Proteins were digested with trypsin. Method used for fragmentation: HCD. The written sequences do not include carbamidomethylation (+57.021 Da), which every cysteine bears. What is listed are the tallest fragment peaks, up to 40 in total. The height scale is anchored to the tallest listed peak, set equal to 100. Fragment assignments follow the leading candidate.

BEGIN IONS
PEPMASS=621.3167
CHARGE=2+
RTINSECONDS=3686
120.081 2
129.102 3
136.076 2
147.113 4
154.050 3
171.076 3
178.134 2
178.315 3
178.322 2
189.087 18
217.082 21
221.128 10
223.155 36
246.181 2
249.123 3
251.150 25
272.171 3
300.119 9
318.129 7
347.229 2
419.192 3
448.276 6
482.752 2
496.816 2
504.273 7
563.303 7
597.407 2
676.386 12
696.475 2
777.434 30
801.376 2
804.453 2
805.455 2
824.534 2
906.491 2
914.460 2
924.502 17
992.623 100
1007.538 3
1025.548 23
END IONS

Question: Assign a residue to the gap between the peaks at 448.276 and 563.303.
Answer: It works out to 115.027, which fits aspartate (D) (residue mass 115.027).

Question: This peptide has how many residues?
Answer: The peptide has 11 residues.

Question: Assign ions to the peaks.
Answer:
mz,ion
777.434,y(7)
1025.548,y(9)
217.082,b(2)
189.087,a(2)
924.502,y(8)
676.386,y(6)
221.128,int TF-CO
300.119,b(3)-H2O
563.303,y(5)
504.273,y(9)-H2O++
318.129,b(3)
448.276,y(4)
147.113,y(1)
249.123,int TF
1007.538,y(9)-H2O
129.102,y(1)-H2O
906.491,y(8)-H2O
120.081,F immonium
347.229,y(3)
246.181,y(2)

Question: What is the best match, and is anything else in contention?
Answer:
1) SETFTLDTTVK (99%)
Probably mixed in: HIPAQVVLIPR (2+), giving b(2) 251.150, y(2) 272.171, y(5) 597.407, y(6) 696.475, y(7) 824.534, y(9) 992.623